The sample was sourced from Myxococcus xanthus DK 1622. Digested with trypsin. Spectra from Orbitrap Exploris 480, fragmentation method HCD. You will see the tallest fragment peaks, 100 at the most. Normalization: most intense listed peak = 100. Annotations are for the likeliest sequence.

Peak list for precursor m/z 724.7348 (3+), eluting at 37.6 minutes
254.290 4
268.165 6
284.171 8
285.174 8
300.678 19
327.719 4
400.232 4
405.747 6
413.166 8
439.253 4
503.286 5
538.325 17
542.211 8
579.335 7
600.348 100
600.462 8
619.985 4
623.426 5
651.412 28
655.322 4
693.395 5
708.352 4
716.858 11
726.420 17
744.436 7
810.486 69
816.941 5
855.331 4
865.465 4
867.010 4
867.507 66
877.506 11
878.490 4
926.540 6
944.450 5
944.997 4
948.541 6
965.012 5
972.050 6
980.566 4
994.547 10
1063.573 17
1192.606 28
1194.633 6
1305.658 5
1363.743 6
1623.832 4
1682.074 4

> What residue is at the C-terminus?
The residue is arginine (R).

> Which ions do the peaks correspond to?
[(268.17, "internal LGP"), (300.68, "y6^2"), (405.75, "y8^2"), (413.17, "internal PEAD"), (538.33, "b5"), (542.21, "internal PEADE"), (600.35, "y6"), (651.41, "b6"), (810.49, "y8"), (867.51, "y9"), (877.51, "b8"), (948.54, "b9"), (1063.57, "b10"), (1192.61, "b11")]

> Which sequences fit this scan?
LPVVELPEADELGPIPGALSR (very strong)

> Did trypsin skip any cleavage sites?
None were missed.